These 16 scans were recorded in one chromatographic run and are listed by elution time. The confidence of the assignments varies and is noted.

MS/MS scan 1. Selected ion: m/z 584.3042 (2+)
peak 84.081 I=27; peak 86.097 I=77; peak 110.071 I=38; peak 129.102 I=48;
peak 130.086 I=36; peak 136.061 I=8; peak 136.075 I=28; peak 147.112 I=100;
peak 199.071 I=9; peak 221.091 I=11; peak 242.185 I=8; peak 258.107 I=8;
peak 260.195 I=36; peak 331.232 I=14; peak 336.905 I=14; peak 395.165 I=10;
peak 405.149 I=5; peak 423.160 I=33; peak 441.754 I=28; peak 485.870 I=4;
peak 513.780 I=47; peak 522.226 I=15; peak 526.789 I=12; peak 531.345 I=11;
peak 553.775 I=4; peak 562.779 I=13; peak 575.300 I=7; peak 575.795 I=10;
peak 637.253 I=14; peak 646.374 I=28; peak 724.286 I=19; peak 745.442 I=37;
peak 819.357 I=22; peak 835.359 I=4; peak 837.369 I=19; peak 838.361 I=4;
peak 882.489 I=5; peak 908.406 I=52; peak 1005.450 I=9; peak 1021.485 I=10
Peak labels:
| m/z | ion |
|---|---|
| 147.112 | y1 +K |
| 260.195 | y2 +L |
| 331.232 | y3 +A |
| 531.345 | y5 +SL |
| 646.374 | y6 +D |
| 745.442 | y7 +V |
| 441.754 | y8++ +H |
| 513.780 | y10++ +GS |
| 199.071 | b2 +[+26.0157]-DG |
| 423.160 | b4 +SH |
| 522.226 | b5 +V |
| 637.253 | b6 +D |
| 724.286 | b7 +S |
| 837.369 | b8 +L |
| 908.406 | b9 +A |
| 1021.485 | b10 +L |
| 129.102 | y1-H2O |
| 130.086 | y1-NH3 |
| 242.185 | y2-H2O |
| 405.149 | b4-H2O |
| 819.357 | b8-H2O |
| 258.107 | a3 |
| 395.165 | a4 |
| 575.300 | p-H2O++ |
| 84.081 | immonium K-NH3 |
| 86.097 | immonium L/I |
| 110.071 | immonium H |
Proposed sequence: [+26.0157]-DGSHVDSLALK (0.80)

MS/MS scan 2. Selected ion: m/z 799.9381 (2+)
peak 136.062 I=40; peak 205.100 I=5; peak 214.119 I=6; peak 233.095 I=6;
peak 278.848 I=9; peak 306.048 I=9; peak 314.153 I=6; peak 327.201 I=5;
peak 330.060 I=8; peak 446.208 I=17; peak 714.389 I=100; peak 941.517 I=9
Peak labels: nothing assigned
Proposed sequence: unassigned

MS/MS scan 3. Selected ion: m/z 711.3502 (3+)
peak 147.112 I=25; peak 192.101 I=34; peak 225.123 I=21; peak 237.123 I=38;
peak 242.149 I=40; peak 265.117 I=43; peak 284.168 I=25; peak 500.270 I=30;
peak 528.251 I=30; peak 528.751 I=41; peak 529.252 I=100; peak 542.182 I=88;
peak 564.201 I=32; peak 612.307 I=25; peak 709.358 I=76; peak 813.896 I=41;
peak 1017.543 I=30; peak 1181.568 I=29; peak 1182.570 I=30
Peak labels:
| m/z | ion |
|---|---|
| 147.112 | y1 +K |
| 284.168 | y2 +H |
| 612.307 | y5 +N[+0.9840]NV |
| 709.358 | y6 +P |
| 813.896 | y15++ |
| 265.117 | b2 +YT |
| 237.123 | a2 |
Proposed sequence: YTIQPLFSQGSNSPN[+0.9840]NVHK (0.45); YTIQPLFSQGSNSPNN[+0.9840]VHK (0.40)
The peaks do not settle the modification site.
From protein: Ribosome biogenesis protein TSR1 (TSR1, Q07381)

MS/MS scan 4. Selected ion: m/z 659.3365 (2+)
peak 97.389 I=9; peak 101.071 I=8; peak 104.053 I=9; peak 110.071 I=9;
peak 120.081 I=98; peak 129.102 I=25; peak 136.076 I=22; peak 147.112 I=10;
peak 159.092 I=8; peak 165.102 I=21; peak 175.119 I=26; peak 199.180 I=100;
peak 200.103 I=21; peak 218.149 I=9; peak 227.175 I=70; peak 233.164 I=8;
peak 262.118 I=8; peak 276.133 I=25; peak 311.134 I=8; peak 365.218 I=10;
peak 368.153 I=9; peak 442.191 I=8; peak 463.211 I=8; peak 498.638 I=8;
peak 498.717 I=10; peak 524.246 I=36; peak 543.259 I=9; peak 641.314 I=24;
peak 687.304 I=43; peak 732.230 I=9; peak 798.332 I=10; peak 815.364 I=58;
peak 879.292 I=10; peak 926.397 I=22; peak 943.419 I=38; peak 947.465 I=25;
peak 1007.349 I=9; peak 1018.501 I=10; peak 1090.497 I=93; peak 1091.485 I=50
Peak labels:
| m/z | ion |
|---|---|
| 175.119 | y1 +R |
| 524.246 | y4 +GYE |
| 687.304 | y5 +Y |
| 815.364 | y6 +Q |
| 943.419 | y7 +Q |
| 1090.497 | y8 +F |
| 227.175 | b2 +IL |
| 798.332 | y6-NH3 |
| 926.397 | y7-NH3 |
| 463.211 | y7-H2O++ |
| 199.180 | a2 |
| 276.133 | int. FQ |
| 101.071 | immonium Q |
| 120.081 | immonium F |
| 136.076 | immonium Y |
Proposed sequence: ILFQQYGYER selected as M+1 (0.99)
From protein: Negative RAS protein regulator protein (RPI1, P23250) | Order not shown by the fragments: G7-E9

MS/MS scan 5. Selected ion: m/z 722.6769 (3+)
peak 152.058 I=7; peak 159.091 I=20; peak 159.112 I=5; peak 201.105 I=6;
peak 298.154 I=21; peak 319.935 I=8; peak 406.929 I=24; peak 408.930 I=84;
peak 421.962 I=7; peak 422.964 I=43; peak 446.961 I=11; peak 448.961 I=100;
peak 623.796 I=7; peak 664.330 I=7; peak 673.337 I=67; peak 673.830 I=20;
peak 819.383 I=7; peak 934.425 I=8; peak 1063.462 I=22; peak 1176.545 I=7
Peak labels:
| m/z | ion |
|---|---|
| 819.383 | y6 |
| 934.425 | y7 +D |
| 1063.462 | y8 +E |
| 1176.545 | y9 +L |
| 298.154 | b2-NH3 |
| 159.091 | immonium W |
Proposed sequence: WKPSFQN[+0.9840]TLEDTEQWQK (0.65); WKPSFQ[+0.9840]NTLEDTEQWQK (0.20)
From protein: Vacuolar protein sorting-associated protein 33 (VPS33, P20795)

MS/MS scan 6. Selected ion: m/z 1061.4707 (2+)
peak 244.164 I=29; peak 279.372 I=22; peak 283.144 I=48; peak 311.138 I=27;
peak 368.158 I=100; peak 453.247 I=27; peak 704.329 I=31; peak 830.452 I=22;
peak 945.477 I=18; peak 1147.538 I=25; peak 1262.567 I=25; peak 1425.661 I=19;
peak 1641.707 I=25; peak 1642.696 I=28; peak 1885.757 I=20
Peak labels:
| m/z | ion |
|---|---|
| 244.164 | y2 +PK |
| 704.329 | y6 |
| 945.477 | y9 +GAI |
| 1147.538 | y11 +SN[+0.9840] |
| 1262.567 | y12 +D |
| 1641.707 | y15 +TDY |
| 311.138 | b2 +YF |
| 368.158 | b3 +G |
| 283.144 | a2 |
| 1642.696 | y15 isotope |
Proposed sequence: YFGITDYDSN[+0.9840]GAIMEAEPK (0.90)
Precursor error: +0.9 ppm | From protein: Protein AIR1 (AIR1, P40507) | Order not shown by the fragments: Y1-F2, T5-Y7, S9-N10, G11-I13, M14-E17, P18-K19

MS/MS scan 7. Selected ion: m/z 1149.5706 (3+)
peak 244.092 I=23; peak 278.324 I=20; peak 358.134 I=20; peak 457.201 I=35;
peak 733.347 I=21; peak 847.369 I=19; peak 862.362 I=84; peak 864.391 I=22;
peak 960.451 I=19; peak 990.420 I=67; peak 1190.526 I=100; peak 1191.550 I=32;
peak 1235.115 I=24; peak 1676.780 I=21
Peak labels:
| m/z | ion |
|---|---|
| 862.362 | y8 |
| 990.420 | y9 +Q |
| 1190.526 | y11 +SI |
| 1676.780 | y16 |
| 1235.115 | y23++ |
| 244.092 | b2 +NE |
| 358.134 | b3 +N |
| 457.201 | b4 +V |
| 733.347 | b6 +YI |
| 864.391 | b7 +M |
| 847.369 | b7-NH3 |
| 960.451 | b8-NH3 |
Proposed sequence: NENVYIMIPLKEPLDGTSQLSIQGNDENASR selected as M+1 (0.90)
From protein: KH domain-containing protein YLL032C (YLL032C, Q07834) | Order not shown by the fragments: N1-E2, Y5-I6, P9-D15, G16-L20, S21-I22, G24-R31

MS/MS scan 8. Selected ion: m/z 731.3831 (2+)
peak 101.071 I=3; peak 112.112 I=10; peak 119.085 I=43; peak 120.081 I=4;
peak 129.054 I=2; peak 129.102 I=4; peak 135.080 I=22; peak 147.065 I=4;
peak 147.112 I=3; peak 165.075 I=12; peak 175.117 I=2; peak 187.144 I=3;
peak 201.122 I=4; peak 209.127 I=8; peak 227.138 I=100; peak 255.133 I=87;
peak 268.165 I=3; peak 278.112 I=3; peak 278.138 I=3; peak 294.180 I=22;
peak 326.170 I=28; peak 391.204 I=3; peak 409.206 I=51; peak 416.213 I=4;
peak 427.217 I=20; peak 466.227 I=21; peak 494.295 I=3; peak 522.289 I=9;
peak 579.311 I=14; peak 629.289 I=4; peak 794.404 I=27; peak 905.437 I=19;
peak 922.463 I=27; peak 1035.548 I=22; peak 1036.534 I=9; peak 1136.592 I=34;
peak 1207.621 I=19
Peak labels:
| m/z | ion |
|---|---|
| 147.112 | y1 +K |
| 294.180 | y2 +F |
| 409.206 | y3 +D |
| 466.227 | y4 +G |
| 579.311 | y5 +I |
| 794.404 | y7 +SQ |
| 922.463 | y8 +Q |
| 1035.548 | y9 +L |
| 1136.592 | y10 +T |
| 1207.621 | y11 +A |
| 255.133 | b2 +[+26.0157]-DL |
| 326.170 | b3 +A |
| 427.217 | b4 +T |
| 129.102 | y1-H2O |
| 905.437 | y8-NH3 |
| 522.289 | b5-H2O |
| 1036.534 | b10-NH3 |
| 227.138 | a2 |
| 101.071 | immonium Q |
| 120.081 | immonium F |
Proposed sequence: [+26.0157]-DLATLQSQIGDFK (0.80)

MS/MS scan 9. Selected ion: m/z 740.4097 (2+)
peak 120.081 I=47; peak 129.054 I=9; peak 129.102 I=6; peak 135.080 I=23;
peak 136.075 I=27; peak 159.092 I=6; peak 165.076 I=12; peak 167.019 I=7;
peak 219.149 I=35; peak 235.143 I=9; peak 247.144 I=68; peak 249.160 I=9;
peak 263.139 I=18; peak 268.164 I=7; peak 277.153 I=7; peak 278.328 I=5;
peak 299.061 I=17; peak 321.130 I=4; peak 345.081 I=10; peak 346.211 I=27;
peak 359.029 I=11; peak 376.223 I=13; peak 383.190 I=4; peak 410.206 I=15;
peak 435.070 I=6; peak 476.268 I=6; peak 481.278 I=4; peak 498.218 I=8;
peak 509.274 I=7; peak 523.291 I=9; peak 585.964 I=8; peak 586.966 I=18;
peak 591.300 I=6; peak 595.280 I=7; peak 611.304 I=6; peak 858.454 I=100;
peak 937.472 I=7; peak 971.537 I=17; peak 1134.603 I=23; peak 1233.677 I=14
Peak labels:
| m/z | ion |
|---|---|
| 476.268 | y4 |
| 591.300 | y5 +D |
| 858.454 | y8 +PAV |
| 971.537 | y9 +L |
| 1134.603 | y10 +Y |
| 1233.677 | y11 +V |
| 247.144 | b2 +VF |
| 346.211 | b3 +V |
| 509.274 | b4 +Y |
| 129.102 | y1-H2O |
| 219.149 | a2 |
| 481.278 | a4 |
| 235.143 | int. VY-CO |
| 249.160 | int. YL-CO |
| 263.139 | int. VY |
| 268.164 | int. PAV |
| 277.153 | int. YL |
| 376.223 | int. VYL |
| 383.190 | int. PAVD |
| 410.206 | int. FVY |
| 498.218 | int. PAVDD |
| 523.291 | int. FVYL |
| 611.304 | int. PAVDDL |
| 120.081 | immonium F |
| 136.075 | immonium Y |
Proposed sequence: VFVYLPAVDDLTK (0.99)
Precursor error: +1.9 ppm | From protein: N-alpha-acetyltransferase NAT5 (NAT5, Q08689) | Order not shown by the fragments: V1-F2, P6-V8, D10-K13

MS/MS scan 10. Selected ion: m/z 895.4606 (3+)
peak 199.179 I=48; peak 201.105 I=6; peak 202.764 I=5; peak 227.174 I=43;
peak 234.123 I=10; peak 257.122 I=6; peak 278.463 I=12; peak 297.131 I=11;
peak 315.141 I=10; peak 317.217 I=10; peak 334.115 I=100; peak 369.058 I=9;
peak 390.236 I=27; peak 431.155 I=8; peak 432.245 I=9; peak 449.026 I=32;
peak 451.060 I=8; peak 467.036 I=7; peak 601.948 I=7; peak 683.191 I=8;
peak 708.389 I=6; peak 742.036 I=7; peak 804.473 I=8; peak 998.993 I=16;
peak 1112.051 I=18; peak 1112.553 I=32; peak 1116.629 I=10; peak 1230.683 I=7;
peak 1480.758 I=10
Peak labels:
| m/z | ion |
|---|---|
| 317.217 | y3 +IGK |
| 432.245 | y4 +D |
| 708.389 | y6 +YI |
| 1480.758 | y13 |
| 1112.051 | y21++ |
| 227.174 | b2 +LI |
| 390.236 | b3 +Y |
| 199.179 | a2 |
| 431.155 | int. PMSD |
| 1112.553 | y21++ isotope |
Proposed sequence: LIYAPMSDVGGVLMDKDAVYIDIGK selected as M+1 (0.90)
From protein: Ribosome biogenesis protein BMS1 (BMS1, Q08965) | Order not shown by the fragments: P5-V12, L13-V19, Y20-I21, I23-K25

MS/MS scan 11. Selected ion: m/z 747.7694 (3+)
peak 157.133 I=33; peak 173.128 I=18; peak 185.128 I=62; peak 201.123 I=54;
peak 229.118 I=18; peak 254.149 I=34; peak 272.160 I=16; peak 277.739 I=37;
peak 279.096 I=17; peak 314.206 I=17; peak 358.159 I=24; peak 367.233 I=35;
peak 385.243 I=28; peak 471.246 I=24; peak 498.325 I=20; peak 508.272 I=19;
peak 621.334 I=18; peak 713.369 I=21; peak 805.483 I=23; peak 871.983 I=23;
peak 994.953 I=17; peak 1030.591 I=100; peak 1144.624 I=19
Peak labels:
| m/z | ion |
|---|---|
| 508.272 | y4 |
| 805.483 | y7 +LAI |
| 1030.591 | y9 +PQ |
| 1144.624 | y10 +N |
| 871.983 | y15++ |
| 185.128 | b2 +AL |
| 272.160 | b3 +S |
| 385.243 | b4 +L |
| 498.325 | b5 +I |
| 254.149 | b3-H2O |
| 367.233 | b4-H2O |
| 157.133 | a2 |
| 173.128 | int. LS-CO |
| 201.123 | int. LS |
| 229.118 | int. ID |
| 314.206 | int. LSL |
| 358.159 | int. IDE |
| 471.246 | int. IIDE |
Proposed sequence: ALSLIIDELKNPQLAIDFVK selected as M+1 (0.90)
From protein: Vacuolar protein sorting-associated protein 41 (VPS41, P38959) | Order not shown by the fragments: A1-L2, I6-K10, P12-Q13, L14-I16, D17-K20

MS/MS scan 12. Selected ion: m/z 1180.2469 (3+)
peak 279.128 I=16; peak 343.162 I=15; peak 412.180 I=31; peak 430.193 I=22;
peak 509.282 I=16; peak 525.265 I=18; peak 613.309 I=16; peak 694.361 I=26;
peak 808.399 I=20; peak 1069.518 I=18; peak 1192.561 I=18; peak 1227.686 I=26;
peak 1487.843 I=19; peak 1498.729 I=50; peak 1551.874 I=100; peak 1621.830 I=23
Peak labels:
| m/z | ion |
|---|---|
| 509.282 | y4 |
| 694.361 | y6 +GQ |
| 1621.830 | y14 |
| 343.162 | b3 +DLN |
| 430.193 | b4 +S |
| 412.180 | b4-H2O |
| 525.265 | b5-H2O |
Proposed sequence: DLNSLPSVTDLPEMDSTTPVNEIFLDGQPQHK selected as M+1 (0.45); DLNSLPSVTDLPEMDSTTPVN[+0.9840]EIFLDGQPQHK (0.15)
A deamidated peptide is hard to tell from a heavier isotope of the unmodified one.

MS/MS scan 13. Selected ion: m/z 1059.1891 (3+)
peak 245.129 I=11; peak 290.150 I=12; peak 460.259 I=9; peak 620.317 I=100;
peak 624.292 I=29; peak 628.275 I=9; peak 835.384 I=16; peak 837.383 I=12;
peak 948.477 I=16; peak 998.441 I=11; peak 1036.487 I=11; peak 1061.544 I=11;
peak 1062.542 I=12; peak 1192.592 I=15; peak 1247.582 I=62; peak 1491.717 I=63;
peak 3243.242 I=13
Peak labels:
| m/z | ion |
|---|---|
| 620.317 | y5 |
| 1036.487 | y9 |
| 1247.582 | y11 +PN |
| 624.292 | y11++ |
| 1491.717 | y13 +PF |
| 835.384 | b7 |
| 948.477 | b8 +L |
| 1061.544 | b9 +L |
| 1192.592 | b10 +M |
| 245.129 | int. PF |
| 628.275 | int. PFPNGD |
| 1062.542 | b9 isotope |
Proposed sequence: LLYNSDELLMYLSQPFPNGDMIPNAYR selected as M+1 (0.90)
From protein: COPII coat assembly protein SEC16 (SEC16, P48415) | Order not shown by the fragments: L1-E7, Y11-Q14, P15-F16, P17-N18, G19-I22, P23-R27

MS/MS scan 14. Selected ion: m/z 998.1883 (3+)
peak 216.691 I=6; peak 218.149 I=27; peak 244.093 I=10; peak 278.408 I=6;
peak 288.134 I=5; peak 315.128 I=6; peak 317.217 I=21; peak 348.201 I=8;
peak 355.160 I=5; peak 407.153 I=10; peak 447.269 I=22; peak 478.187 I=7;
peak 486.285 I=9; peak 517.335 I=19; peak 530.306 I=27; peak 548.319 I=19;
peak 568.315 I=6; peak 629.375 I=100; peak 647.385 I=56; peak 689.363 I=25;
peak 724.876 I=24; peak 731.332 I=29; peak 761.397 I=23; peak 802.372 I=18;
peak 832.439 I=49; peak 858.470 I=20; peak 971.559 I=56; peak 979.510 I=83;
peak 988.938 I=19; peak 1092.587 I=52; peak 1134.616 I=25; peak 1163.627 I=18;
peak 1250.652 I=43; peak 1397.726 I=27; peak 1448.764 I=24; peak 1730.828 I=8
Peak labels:
| m/z | ion |
|---|---|
| 218.149 | y2 +AK |
| 317.217 | y3 +V |
| 517.335 | y5 +SL |
| 761.397 | y7 +ED |
| 832.439 | y8 +A |
| 979.510 | y9 +F |
| 1092.587 | y10 +L |
| 1163.627 | y11 +A |
| 1250.652 | y12 +S |
| 1397.726 | y13 +F |
| 348.201 | b3 +[+26.0157]-LAH |
| 447.269 | b4 +V |
| 548.319 | b5 +T |
| 647.385 | b6 +V |
| 858.470 | b8 +PN |
| 971.559 | b9 +L |
| 486.285 | b9++ |
| 1134.616 | b10 +Y |
| 689.363 | b12++ +QD |
| 1448.764 | b13 +A |
| 724.876 | b13++ |
| 530.306 | b5-H2O |
| 629.375 | b6-H2O |
| 244.093 | int. QD |
| 315.128 | int. QDA |
| 407.153 | int. YQD |
| 731.332 | int. PNLYQD |
Proposed sequence: [+26.0157]-LAHVTVPNLYQDAFFSALFAEDSLVAK (0.85)
Precursor error: +1.6 ppm | From protein: N-alpha-acetyltransferase NAT5 (NAT5, Q08689) | Order not shown by the fragments: L1-H3, P7-N8, Q11-D12, E21-D22, S23-L24, A26-K27

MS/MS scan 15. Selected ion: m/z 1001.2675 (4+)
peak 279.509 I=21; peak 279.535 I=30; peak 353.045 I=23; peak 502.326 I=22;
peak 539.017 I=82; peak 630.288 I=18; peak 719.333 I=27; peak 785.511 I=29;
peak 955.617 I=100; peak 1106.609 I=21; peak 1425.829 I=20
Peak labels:
| m/z | ion |
|---|---|
| 502.326 | y4 |
| 785.511 | y7 +ALV |
| 955.617 | y9 +GI |
| 1425.829 | y13 |
| 719.333 | b7 |
| 630.288 | b6-H2O |
Proposed sequence: STMQSLAPNLMSLSSSPAEELDTAINENIGIALVLIEK selected as M+2 (0.40); STMQSLAPN[+0.9840]LMSLSSSPAEELDTAINENIGIALVLIEK selected as M+1 (0.20)
A deamidated peptide is hard to tell from a heavier isotope of the unmodified one.

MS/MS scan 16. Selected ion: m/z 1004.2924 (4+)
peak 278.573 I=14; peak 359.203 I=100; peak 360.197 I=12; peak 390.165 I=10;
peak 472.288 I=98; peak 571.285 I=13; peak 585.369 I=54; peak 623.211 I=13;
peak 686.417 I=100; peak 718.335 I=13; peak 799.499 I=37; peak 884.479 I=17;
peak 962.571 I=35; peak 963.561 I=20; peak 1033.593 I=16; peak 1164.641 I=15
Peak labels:
| m/z | ion |
|---|---|
| 359.203 | y3 +PSR |
| 472.288 | y4 +I |
| 585.369 | y5 +L |
| 686.417 | y6 +T |
| 799.499 | y7 +L |
| 962.571 | y8 +Y |
| 1033.593 | y9 +A |
| 1164.641 | y10 +M |
| 571.285 | b5 |
| 884.479 | b8 +SLI |
| 390.165 | int. PYE |
Proposed sequence: TVNQQSLISTLEELLTVAEKPYEFIMAYLTLIPSR selected as M+3 (0.90)
From protein: Eukaryotic translation initiation factor 3 subunit C (NIP1, P32497) | Order not shown by the fragments: T1-Q5, S6-I8, S9-I25, P33-R35

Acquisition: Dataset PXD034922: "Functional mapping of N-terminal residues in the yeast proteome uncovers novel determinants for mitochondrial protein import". The origin of the sample is Saccharomyces cerevisiae. Sample conditions: strain: BY4741; material: cells; genotype: ARD1-protein A tagged; treatment: bait Ard1p (NatA); extract: IgG affinity purification of translating ribosomes (sel-TRAP). Protein digestion was performed with trypsin. Instrument = Q Exactive; fragmentation = HCD.